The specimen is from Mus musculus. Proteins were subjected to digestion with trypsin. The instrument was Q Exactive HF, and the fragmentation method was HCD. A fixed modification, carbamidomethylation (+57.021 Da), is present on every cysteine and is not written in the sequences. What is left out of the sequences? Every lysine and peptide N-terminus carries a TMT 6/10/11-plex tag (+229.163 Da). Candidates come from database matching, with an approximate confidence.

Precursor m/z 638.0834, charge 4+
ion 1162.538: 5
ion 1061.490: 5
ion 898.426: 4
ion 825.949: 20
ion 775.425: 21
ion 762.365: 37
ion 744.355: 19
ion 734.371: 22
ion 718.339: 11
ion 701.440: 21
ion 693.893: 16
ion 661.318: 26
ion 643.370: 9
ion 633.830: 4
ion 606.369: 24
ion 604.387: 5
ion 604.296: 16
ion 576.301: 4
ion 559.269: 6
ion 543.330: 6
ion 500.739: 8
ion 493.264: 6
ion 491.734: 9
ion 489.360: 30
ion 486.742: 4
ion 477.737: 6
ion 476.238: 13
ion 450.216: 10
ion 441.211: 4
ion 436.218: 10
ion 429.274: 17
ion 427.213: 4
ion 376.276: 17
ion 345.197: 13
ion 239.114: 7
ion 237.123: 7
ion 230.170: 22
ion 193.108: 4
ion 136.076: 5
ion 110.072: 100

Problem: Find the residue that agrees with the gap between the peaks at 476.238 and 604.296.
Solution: gap=128.058; residue=glutamine (Q); residue mass=128.059

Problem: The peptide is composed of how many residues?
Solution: 18 amino acid residues.

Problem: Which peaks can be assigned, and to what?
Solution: 110.072 Imm-H, 136.076 Imm-Y, 230.170 intact tag, 239.114 internal TH, 345.197 b1, 376.276 y1, 429.274 y5^2+, 441.211 b6-H2O^2+, 450.216 b6^2+, 476.238 b2, 489.360 y2, 491.734 b7-H2O^2+, 500.739 b7^2+, 543.330 y7^2+, 576.301 a3, 604.296 b3, 604.387 y3, 633.830 precursor-NH3^4+, 643.370 y9^2+, 661.318 b4, 693.893 y10^2+, 701.440 y4, 734.371 a5, 744.355 b5-H2O, 762.365 b5, 775.425 y11^2+, 825.949 y12^2+

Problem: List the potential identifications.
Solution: DMQGTHTYTAELDRPDIK, probability 99%